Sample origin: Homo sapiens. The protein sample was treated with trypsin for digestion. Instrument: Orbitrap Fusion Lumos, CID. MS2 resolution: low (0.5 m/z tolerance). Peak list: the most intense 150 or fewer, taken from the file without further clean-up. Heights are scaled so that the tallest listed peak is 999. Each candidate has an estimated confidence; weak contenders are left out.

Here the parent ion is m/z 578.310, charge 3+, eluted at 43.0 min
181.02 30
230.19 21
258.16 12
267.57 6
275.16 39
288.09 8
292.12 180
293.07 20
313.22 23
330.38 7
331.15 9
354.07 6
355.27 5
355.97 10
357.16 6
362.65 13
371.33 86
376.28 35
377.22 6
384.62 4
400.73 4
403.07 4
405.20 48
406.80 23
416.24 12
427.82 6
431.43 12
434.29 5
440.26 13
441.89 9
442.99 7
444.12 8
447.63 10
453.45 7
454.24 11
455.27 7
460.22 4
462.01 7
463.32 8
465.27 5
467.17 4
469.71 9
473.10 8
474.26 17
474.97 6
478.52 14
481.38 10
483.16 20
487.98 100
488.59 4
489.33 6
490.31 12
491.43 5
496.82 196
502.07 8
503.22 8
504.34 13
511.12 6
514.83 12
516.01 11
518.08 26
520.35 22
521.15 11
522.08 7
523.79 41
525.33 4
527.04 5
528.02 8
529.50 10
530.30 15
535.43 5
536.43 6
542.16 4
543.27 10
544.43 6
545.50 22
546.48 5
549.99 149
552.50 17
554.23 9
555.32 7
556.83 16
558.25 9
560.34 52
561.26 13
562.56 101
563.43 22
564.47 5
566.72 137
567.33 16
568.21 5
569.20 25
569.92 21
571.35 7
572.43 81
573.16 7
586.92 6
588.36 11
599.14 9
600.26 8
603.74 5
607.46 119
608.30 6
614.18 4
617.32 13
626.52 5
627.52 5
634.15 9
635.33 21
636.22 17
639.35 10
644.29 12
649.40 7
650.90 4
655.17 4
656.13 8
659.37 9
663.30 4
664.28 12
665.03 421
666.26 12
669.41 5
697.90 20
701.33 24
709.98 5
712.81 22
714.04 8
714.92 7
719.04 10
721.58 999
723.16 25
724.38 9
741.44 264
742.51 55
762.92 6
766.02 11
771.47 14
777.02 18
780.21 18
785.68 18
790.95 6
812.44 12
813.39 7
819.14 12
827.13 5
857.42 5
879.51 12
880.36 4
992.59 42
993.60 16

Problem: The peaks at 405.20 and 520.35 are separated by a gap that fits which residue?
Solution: Difference 115.15, in line with aspartate (D) (residue mass 115.03).

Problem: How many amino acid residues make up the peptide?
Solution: 12 residues in total.

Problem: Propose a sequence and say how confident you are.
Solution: YQIDDK[TMT6plex]PNNQIR [almost certain]

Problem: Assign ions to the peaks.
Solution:
- y10 2+, 721.58
- y9 2+, 665.03
- y6, 741.44
- b6 2+, 496.82
- b2, 292.12
- y7 2+, 549.99
- y8 2+, 607.46
- b6-H2O 2+, 487.98
- y6 2+, 371.33
- precursor-H2O 3+, 572.43
- y6 M+1, 742.51
- b3, 405.20
- b6, 992.59
- b2-NH3, 275.16
- b4, 520.35
- b7 2+, 545.50
- b5, 635.33
- b6 M+1, 993.60

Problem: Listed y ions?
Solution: y6, y7, y8, y9 and y10.

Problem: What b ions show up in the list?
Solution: b2, b3, b4, b5, b6 and b7.